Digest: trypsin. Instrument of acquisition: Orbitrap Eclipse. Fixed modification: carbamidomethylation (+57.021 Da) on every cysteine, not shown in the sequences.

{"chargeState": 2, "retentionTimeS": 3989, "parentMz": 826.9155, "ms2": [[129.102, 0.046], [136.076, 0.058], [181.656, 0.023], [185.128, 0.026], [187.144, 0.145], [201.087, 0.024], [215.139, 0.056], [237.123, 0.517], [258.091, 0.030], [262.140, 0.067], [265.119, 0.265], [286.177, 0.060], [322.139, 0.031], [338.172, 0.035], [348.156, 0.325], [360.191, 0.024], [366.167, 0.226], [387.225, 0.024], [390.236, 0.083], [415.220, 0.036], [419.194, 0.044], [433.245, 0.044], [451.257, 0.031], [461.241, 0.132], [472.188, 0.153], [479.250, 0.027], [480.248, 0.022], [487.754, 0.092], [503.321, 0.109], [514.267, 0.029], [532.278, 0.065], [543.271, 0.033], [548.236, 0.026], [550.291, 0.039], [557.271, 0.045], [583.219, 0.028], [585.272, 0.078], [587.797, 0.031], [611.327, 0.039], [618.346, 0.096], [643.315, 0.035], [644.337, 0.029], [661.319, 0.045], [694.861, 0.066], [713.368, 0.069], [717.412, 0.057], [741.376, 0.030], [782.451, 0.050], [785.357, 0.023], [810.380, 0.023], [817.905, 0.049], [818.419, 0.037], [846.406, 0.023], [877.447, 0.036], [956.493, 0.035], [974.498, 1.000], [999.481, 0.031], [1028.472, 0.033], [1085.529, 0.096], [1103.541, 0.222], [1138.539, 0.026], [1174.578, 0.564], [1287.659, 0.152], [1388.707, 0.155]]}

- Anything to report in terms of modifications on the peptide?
  None.

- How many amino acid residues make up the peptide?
  It has 14 residues.

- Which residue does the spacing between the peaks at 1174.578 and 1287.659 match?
  Measured gap 113.081 versus residue mass 113.084: a match to leucine or isoleucine (L/I).

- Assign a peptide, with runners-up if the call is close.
  TYTIAEPCVDIKDK
Conf.: 99%

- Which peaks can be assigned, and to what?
  129.102 y1-H2O; 136.076 imm. Y; 185.128 internal IA; 187.144 internal TI-CO; 201.087 internal AE; 215.139 internal TI; 237.123 a2; 258.091 internal PC; 262.140 y2; 265.119 b2; 286.177 internal TIA; 338.172 a3; 348.156 b3-H2O; 366.167 b3; 390.236 y3; 415.220 internal TIAE; 451.257 a4; 461.241 b4-H2O; 472.188 internal PCVD; 479.250 b4; 487.754 y8++; 503.321 y4; 532.278 b5-H2O; 543.271 y9-H2O++; 550.291 b5; 585.272 internal PCVDI; 587.797 y10++; 618.346 y5; 644.337 y11++; 661.319 b6-H2O; 694.861 y12++; 713.368 internal PCVDIK; 717.412 y6; 817.905 parent-H2O++; 877.447 y7; 956.493 y8-H2O; 974.498 y8; 1085.529 y9-H2O; 1103.541 y9; 1174.578 y10; 1287.659 y11; 1388.707 y12

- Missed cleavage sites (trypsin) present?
  The peptide has 1, after K12.

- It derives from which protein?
  Ferredoxin (fdxC, O50433), residues 2 to 15.